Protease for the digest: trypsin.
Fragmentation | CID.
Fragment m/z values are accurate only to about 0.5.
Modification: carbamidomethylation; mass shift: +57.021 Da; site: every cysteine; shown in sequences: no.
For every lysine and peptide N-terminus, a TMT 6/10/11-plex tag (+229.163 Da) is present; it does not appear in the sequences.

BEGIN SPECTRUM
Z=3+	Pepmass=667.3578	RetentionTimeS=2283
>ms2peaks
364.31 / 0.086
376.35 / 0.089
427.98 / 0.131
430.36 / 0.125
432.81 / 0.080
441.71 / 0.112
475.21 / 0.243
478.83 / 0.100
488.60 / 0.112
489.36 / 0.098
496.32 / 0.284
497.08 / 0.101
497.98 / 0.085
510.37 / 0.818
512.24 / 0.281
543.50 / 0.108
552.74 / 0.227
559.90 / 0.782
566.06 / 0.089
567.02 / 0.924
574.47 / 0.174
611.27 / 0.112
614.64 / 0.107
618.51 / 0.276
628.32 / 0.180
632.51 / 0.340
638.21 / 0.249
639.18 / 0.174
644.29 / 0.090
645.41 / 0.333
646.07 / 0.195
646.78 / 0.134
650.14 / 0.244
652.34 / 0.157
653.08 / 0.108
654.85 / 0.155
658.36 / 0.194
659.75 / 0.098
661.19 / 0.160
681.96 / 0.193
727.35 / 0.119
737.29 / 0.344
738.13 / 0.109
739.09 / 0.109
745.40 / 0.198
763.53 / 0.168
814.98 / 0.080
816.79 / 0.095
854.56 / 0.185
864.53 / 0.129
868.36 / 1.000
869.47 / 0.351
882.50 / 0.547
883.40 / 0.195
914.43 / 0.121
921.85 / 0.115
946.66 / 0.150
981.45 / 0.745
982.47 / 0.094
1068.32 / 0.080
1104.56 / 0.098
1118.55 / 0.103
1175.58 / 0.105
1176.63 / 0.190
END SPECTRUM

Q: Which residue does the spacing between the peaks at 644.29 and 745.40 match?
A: The gap comes to 101.11. The residue that fits is threonine (T), residue mass 101.05.

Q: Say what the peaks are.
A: y4 (475.21); y5 +Y (638.21); y6 +V (737.29); y7 +M (868.36); y8 +L (981.45); y9 +H (1118.55); y9++ (559.90); y10++ +H (628.32); b2 +SL (430.36); b4 +IT (644.29); b5 +T (745.40); b6 +H (882.50); b6++ (441.71); b7++ +H (510.37); b8++ +L (567.02); b9++ +M (632.51); b10++ +V (681.96); b11++ +Y (763.53); b6-H2O (864.53); b6-H2O++ (432.81); y6 isotope (738.13); y7 isotope (869.47); b6 isotope (883.40); y8 isotope (982.47)

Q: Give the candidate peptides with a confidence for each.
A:
* SLITTHHLMVYGNER	0.99

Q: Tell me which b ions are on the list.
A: b2, b4, b5, b6, b7, b8, b9, b10 and b11.

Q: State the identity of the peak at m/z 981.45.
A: The ion y8 gives the peak at m/z 981.45; it corresponds to the last 8 residues (LMVYGNER), charge 1+.